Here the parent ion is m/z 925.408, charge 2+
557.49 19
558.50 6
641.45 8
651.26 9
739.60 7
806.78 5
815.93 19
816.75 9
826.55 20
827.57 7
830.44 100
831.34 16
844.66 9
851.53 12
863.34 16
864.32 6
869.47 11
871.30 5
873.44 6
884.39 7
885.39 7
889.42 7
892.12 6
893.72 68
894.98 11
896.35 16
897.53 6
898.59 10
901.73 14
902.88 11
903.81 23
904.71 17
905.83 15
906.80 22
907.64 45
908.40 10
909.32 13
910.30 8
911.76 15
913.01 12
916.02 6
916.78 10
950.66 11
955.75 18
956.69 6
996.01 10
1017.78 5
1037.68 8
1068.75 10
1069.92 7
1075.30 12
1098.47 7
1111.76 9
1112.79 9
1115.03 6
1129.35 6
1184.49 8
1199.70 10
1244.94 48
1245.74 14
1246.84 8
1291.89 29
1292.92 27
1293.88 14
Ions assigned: 826.55 y7; 1199.70 y10; 651.26 b6; 739.60 y6; 827.57 y7 M+1
ID: [+42.0106]-ASM[+15.9949]TSDMIESVQEAHR, 85%; alternatively anything else, 15%
Mods: acetylation on the N-terminus and oxidation on M3
Molecular formula: C73H120N22O30S2
Theoretical neutral mass: 1848.7982 Da
Measured neutral mass: 1848.801 Da
Order not shown by the fragments: A1-D6, M7-E9, V11-R16

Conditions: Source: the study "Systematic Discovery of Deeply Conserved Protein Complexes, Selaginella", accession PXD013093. The biological source of the sample is Selaginella moellendorffii. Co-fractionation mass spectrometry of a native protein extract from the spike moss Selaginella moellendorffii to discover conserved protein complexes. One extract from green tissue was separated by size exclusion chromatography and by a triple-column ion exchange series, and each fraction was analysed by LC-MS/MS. Sample conditions: run type: fraction series; material: green tissue; extract: native protein extract, size exclusion chromatography; fraction: SEC fraction 12. Enzyme used for proteolysis: trypsin. Run on Orbitrap Fusion Lumos. Expect fragment mass errors of up to 0.5 m/z.